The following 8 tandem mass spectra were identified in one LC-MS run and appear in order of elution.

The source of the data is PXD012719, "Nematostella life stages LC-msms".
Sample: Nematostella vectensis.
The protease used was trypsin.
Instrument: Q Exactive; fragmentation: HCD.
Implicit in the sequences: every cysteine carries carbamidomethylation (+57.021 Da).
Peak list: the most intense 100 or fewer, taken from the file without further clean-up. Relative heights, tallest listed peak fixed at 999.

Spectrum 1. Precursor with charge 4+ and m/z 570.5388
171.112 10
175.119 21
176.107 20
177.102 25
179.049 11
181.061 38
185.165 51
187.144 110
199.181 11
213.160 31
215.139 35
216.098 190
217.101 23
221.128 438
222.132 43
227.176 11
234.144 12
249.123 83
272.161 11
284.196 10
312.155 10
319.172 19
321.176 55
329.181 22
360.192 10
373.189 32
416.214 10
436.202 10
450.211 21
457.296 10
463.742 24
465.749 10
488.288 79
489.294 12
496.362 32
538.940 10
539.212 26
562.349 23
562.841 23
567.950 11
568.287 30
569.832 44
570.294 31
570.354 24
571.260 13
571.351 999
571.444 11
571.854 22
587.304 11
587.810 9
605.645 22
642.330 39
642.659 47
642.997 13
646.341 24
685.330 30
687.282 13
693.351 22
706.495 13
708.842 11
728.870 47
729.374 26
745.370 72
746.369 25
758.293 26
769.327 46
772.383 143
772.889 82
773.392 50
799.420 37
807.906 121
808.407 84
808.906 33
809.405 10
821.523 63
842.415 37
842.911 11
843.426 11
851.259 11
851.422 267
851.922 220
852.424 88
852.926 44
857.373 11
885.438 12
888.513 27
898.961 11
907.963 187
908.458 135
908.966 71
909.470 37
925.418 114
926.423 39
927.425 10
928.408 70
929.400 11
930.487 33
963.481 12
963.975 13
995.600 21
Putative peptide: TFSQLSASASRPDGKPCPPFK as its M+1 isotope
Estimated probability: 0.99
Bonds covered: 10 of 20 | Protein: Replication factor C subunit 4 (NEMVEDRAFT_v1g166761, A7S5R5) | Protein positions: 118-138
Peak annotations: a2 (221.128) | y16²⁺ (851.422) | y16²⁺ 13C (851.922) | int SQ (216.098) | y17²⁺ (907.963) | y14²⁺ (772.383) | y17²⁺ 13C (908.458) | y15²⁺ (807.906) | y16²⁺ 13C2 (852.424) | y15²⁺ 13C (808.407) | b2 (249.123) | y14²⁺ 13C (772.889) | y4 (488.288) | y6 (745.370) | y17²⁺ 13C2 (908.966) | y14²⁺ 13C2 (773.392) | y13²⁺ (728.870) | y16²⁺ 13C3 (852.926) | a2 13C (222.132) | y16-H2O²⁺ (842.415) | y17²⁺ 13C3 (909.470) | y15²⁺ 13C2 (808.906) | y8 (930.487) | y6²⁺ (373.189) | y16³⁺ 13C (568.287) | y13²⁺ 13C (729.374) | y6 13C (746.369) | int SQ 13C (217.101) | y17³⁺ (605.645) | int SQL (329.181) | y12²⁺ (693.351) | y18-NH3²⁺ 13C (963.975) | y4 13C (489.294) | y18-NH3²⁺ (963.481) | y17-H2O²⁺ (898.961) | int LSA (272.161) | y16-H2O²⁺ 13C (842.911) | y16³⁺ (567.950) | int SQLS (416.214) | y15²⁺ 13C3 (809.405) | y8²⁺ (465.749) | y15³⁺ (538.940)

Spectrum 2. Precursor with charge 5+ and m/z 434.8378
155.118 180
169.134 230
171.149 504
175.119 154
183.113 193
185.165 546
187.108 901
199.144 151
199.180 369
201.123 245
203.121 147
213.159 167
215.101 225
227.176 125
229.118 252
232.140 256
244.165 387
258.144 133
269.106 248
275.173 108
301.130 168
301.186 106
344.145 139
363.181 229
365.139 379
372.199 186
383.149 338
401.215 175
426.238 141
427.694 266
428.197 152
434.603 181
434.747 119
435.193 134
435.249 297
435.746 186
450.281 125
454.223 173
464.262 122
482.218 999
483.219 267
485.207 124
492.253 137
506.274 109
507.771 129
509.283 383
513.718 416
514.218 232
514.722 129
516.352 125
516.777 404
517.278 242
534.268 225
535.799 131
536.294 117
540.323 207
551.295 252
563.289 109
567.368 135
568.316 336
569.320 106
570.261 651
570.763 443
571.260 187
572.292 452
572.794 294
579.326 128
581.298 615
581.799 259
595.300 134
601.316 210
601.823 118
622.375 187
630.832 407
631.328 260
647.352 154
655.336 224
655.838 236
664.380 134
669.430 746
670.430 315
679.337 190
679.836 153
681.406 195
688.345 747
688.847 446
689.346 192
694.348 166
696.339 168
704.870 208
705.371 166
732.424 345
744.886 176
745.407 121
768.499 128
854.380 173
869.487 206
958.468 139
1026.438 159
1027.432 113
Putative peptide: NTRPVLLDVEYHTDKLQK as its M+1 isotope
Estimated probability: 0.99
Bonds covered: 11 of 17 | Protein: Uncharacterized protein (NEMVEDRAFT_v1g235305, A7SDG1) | Protein positions: 507-524
Peak annotations: y11²⁺ (688.345) | y9²⁺ (581.298) | y9-H2O²⁺ (572.292) | y11²⁺ 13C (688.847) | y10²⁺ (630.832) | y8²⁺ (516.777) | y6 (732.424) | b5 (568.316) | y9-H2O²⁺ 13C (572.794) | y10²⁺ 13C (631.328) | y9²⁺ 13C (581.799) | b5-NH3 (551.295) | y8²⁺ 13C (517.278) | a5 (540.323) | y7 (869.487) | b6 (681.406) | y11²⁺ 13C2 (689.346) | y11-H2O²⁺ (679.337) | b3 (372.199) | y12²⁺ (744.886) | y11-H2O²⁺ 13C (679.836) | y7-H2O²⁺ (426.238) | int DVE (344.145) | b6-NH3 (664.380) | y2-NH3 (258.144) | y8-H2O²⁺ (507.771) | y4 (516.352) | y2 (275.173) | b5 13C (569.320)

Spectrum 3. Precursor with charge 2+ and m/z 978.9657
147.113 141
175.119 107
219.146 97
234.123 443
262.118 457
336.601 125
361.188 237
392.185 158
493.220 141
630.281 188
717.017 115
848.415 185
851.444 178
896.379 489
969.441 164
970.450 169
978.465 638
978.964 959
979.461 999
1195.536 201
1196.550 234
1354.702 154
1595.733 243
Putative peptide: NFVATLDWLHEHACSR as its M+1 isotope
Estimated probability: 0.90
Bonds covered: 7 of 15 | Protein: leucine--tRNA ligase (NEMVEDRAFT_v1g107058, A7S766) | Protein positions: 433-448
Peak annotations: precursor²⁺ 13C2 (979.461) | precursor²⁺ 13C (978.964) | precursor²⁺ (978.465) | y7 (896.379) | b2 (262.118) | a2 (234.123) | y13 (1595.733) | b3 (361.188) | y9 (1195.536) | y5 (630.281) | precursor-H2O²⁺ (969.441) | y4 (493.220) | y1 (175.119)

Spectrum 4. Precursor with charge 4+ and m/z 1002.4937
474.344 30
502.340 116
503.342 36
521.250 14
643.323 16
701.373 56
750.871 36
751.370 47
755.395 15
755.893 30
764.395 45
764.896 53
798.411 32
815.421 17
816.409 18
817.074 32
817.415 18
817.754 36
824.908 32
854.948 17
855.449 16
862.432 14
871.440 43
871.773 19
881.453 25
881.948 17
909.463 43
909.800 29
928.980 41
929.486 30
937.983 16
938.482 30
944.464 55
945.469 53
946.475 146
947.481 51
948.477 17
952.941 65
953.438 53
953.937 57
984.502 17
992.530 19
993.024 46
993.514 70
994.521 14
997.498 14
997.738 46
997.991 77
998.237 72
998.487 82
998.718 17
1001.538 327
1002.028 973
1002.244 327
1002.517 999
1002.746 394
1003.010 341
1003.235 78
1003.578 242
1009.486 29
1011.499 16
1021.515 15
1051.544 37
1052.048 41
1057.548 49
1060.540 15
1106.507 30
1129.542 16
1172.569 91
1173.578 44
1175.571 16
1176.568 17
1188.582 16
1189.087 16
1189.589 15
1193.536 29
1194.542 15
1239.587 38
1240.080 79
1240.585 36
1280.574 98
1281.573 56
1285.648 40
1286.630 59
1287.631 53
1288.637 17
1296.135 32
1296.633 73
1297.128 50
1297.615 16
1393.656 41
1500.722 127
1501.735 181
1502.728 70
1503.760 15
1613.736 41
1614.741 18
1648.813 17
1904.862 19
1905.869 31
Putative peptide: RLCTAVNELDNKLGFQQLPGHGYLSSCPTNLGTGMR as its M+2 isotope
Estimated probability: 0.98
Bonds covered: 18 of 35
Peak annotations: y9 (946.475) | y12 (1280.574) | b10 (1172.569) | precursor-NH3⁴⁺ 13C3 (998.487) | y23²⁺ 13C (1240.080) | precursor-NH3⁴⁺ 13C (997.991) | y24²⁺ 13C (1296.633) | precursor-NH3⁴⁺ 13C2 (998.237) | y18²⁺ (952.941) | b11 (1286.630) | y18²⁺ 13C2 (953.937) | b6 (701.373) | y12 13C (1281.573) | b8 (944.464) | b11 13C (1287.631) | b8 13C (945.469) | y18²⁺ 13C (953.438) | b13²⁺ 13C (764.896) | y9 13C (947.481) | y24²⁺ 13C2 (1297.128) | b9 (1057.548) | precursor-NH3⁴⁺ (997.738) | b13²⁺ (764.395) | b10 13C (1173.578) | b23³⁺ (871.440) | y13 (1393.656) | y15 (1613.736) | y23²⁺ (1239.587) | b22³⁺ 13C2 (817.754) | y23²⁺ 13C2 (1240.585) | b22³⁺ (817.074) | y24²⁺ (1296.135) | y18 13C (1905.869) | y10 (1106.507) | b13-NH3²⁺ (755.893) | y19²⁺ (1009.486) | y11 (1193.536) | y18 (1904.862) | b23³⁺ 13C (871.773) | b22³⁺ 13C (817.415) | y15 13C (1614.741) | b7 (815.421) | y9 13C2 (948.477) | b11 13C2 (1288.637) | y11 13C (1194.542) | b13-H2O²⁺ (755.395) | precursor-H2O⁴⁺ (997.498) | y5 (521.250)

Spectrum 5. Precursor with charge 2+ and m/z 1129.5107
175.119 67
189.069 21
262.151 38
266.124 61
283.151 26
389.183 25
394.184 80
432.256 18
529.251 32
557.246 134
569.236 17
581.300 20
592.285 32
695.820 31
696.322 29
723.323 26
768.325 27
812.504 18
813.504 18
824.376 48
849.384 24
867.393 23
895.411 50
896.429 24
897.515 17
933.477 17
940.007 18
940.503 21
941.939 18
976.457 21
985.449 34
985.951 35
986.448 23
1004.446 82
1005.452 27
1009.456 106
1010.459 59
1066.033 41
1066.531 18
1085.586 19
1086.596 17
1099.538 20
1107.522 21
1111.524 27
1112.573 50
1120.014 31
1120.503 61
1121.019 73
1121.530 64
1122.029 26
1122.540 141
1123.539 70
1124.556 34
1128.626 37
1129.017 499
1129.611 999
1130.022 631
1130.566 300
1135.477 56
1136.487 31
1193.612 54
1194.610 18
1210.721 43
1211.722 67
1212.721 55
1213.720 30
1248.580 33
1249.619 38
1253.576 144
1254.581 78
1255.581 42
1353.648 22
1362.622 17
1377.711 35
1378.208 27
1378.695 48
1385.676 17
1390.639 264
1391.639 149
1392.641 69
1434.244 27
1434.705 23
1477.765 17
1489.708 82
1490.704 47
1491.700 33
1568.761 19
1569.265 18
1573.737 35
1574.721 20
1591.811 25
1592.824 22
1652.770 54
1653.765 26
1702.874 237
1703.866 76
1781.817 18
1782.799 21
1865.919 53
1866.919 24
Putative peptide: MGVSTEYVHMLNATMCAVSR as its M+1 isotope
Estimated probability: 0.99
Bonds covered: 17 of 19 | Protein: serine--tRNA ligase (NEMVEDRAFT_v1g239510, A7RN37) | Protein positions: 413-432
Peak annotations: precursor²⁺ (1129.017) | y12 (1390.639) | y12 13C (1391.639) | y11 (1253.576) | y10 (1122.540) | y9 (1009.456) | y13 (1489.708) | b9 (1004.446) | y11 13C (1254.581) | y10 13C (1123.539) | y12 13C2 (1392.641) | y1 (175.119) | precursor-NH3²⁺ (1120.503) | y9 13C (1010.459) | b10 (1135.477) | y14 (1652.770) | y8 (895.411) | y7 (824.376) | y13 13C (1490.704) | y11 13C2 (1255.581) | y2 (262.151) | y17²⁺ 13C (985.951) | y17²⁺ (985.449) | b11 (1248.580) | y13 13C2 (1491.700) | y5 (592.285) | y12²⁺ (695.820) | b10 13C (1136.487) | precursor-H2O²⁺ (1120.014) | y12²⁺ 13C (696.322) | b7 (768.325) | b9 13C (1005.452) | y14 13C (1653.765) | y6 (723.323) | b8-H2O (849.384) | y17²⁺ 13C2 (986.448) | b8 (867.393) | y17-H2O²⁺ (976.457) | b2 (189.069) | y15 (1781.817) | y4 (432.256) | y16²⁺ (941.939) | b12 (1362.622)

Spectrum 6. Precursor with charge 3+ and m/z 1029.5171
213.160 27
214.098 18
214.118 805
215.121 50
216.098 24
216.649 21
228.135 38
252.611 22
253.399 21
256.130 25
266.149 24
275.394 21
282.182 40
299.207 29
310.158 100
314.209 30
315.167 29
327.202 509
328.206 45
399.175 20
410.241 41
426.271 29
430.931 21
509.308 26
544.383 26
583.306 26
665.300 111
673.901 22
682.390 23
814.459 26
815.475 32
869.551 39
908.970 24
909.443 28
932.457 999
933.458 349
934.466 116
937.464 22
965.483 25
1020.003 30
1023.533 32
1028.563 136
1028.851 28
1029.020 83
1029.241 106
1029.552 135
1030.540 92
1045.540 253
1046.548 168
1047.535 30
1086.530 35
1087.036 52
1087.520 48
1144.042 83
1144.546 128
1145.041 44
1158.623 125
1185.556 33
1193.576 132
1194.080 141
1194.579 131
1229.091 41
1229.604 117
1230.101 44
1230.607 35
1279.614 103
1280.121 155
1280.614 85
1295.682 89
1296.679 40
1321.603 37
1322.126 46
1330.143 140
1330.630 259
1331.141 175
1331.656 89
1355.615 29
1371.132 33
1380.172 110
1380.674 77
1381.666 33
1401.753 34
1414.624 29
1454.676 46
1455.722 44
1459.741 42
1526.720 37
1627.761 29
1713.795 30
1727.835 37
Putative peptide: VNIVTTAVDNELNDQYHIIPGIGNFGDR as its M+2 isotope
Estimated probability: 0.99
Bonds covered: 14 of 27 | Protein: uridine/cytidine kinase (NEMVEDRAFT_v1g206949, A7S545) | Protein positions: 526-553
Peak annotations: y9 (932.457) | b2 (214.118) | b3 (327.202) | y9 13C (933.458) | y10 (1045.540) | y10 13C (1046.548) | y23²⁺ 13C (1280.121) | y21²⁺ 13C (1194.080) | y24²⁺ (1330.143) | y21²⁺ (1193.576) | y21²⁺ 13C2 (1194.579) | y20²⁺ 13C (1144.546) | y11 (1158.623) | y9 13C2 (934.466) | y6 (665.300) | y23²⁺ (1279.614) | y12 (1295.682) | y23²⁺ 13C2 (1280.614) | y20²⁺ (1144.042) | y19²⁺ 13C (1087.036) | b2 13C (215.121) | b3 13C (328.206) | b27²⁺ (1455.722) | y20²⁺ 13C2 (1145.041) | y22²⁺ (1229.091) | y12 13C (1296.679) | int NI (228.135) | y19²⁺ (1086.530) | int IVT (314.209) | b4 (426.271) | a3 (299.207) | precursor³⁺ (1028.851) | int IV (213.160) | b5-H2O (509.308)

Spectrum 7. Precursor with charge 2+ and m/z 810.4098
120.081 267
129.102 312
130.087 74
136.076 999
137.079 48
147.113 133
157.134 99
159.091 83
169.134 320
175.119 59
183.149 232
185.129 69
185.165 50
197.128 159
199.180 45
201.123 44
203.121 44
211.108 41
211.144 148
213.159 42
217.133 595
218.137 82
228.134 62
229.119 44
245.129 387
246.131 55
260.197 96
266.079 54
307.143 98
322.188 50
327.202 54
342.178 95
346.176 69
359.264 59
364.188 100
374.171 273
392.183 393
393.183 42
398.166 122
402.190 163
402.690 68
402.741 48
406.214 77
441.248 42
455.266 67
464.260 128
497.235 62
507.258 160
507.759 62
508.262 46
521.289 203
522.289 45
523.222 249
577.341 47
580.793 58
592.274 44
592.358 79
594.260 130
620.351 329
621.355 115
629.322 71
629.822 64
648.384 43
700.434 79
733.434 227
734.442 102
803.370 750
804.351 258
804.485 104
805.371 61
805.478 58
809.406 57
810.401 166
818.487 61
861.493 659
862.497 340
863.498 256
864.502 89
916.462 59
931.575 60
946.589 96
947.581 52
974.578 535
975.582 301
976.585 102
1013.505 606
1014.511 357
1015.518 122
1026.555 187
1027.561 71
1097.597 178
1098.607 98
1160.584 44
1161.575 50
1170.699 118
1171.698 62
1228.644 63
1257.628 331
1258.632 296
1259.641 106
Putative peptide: (+27.99)-LSYMAYYNNLVLK
Estimated probability: 0.85
Bonds covered: 8 of 12 | Protein: Vitellogenin (NEMVEDRAFT_v1g205229, A7S177) | Protein positions: 677-689
Peak annotations: immonium Y (136.076) | b3 (392.183) | y1-H2O (129.102) | b3-H2O (374.171) | b4 (523.222) | y8 (1026.555) | y9 (1097.597) | y1 (147.113) | b5 (594.260) | a3 (364.188) | y9 13C (1098.607) | y2 (260.197) | int NNL (342.178) | y6 (700.434) | y1-NH3 (130.087) | y8 13C (1027.561) | y10 (1228.644) | y3 (359.264) | int NLV (327.202) | immonium Y 13C (137.079) | b2 (229.119) | a2 (201.123) | b3 13C (393.183) | int NNLV (441.248) | b2-H2O (211.108)

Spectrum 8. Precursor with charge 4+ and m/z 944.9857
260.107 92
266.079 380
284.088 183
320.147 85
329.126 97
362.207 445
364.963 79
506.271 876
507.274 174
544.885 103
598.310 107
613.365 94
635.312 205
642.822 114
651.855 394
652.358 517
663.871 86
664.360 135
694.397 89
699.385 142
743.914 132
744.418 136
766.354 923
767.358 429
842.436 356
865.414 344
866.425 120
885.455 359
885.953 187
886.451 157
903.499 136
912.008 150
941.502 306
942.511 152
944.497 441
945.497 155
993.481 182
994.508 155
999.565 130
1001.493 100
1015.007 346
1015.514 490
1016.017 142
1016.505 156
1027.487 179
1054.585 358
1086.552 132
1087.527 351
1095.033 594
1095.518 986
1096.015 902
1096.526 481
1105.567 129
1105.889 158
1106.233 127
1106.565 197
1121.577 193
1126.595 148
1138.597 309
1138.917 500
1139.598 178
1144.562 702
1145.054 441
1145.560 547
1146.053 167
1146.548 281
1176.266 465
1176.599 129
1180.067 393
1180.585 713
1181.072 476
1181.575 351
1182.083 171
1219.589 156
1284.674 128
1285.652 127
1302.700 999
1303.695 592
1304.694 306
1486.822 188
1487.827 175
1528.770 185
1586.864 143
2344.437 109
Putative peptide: TFLVGERVTLADIAVCCVLQMLYKQVMEPSFR as its M+3 isotope
Estimated probability: 0.90
Bonds covered: 15 of 31 | Protein: Elongation factor 1-gamma (NEMVEDRAFT_v1g178546, A7RIW1) | Protein positions: 146-177
Peak annotations: b12 (1302.700) | y6 (766.354) | y4 (506.271) | b21-NH3²⁺ (1180.585) | y18²⁺ (1144.562) | y17²⁺ (1095.033) | b12 13C (1303.695) | y18²⁺ 13C2 (1145.560) | b12²⁺ 13C (652.358) | y16²⁺ 13C (1015.514) | b3 (362.207) | y18²⁺ 13C (1145.054) | y6 13C (767.358) | b12²⁺ (651.855) | y19²⁺ (1180.067) | y14²⁺ (885.455) | y16²⁺ (1015.007) | y7 (865.414) | b12 13C2 (1304.694) | y5 (635.312) | y9 (1121.577) | b14 (1486.822) | y14²⁺ 13C (885.953) | y12 (1528.770) | y8 (993.481) | b14 13C (1487.827) | y4 13C (507.274) | y18²⁺ 13C3 (1146.053) | y14²⁺ 13C2 (886.451) | b18-NH3²⁺ (994.508) | y16²⁺ 13C2 (1016.017) | b13-H2O²⁺ (699.385) | b14²⁺ 13C (744.418) | b14²⁺ (743.914) | y7 13C (866.425) | y10²⁺ (642.822) | int VC (260.107)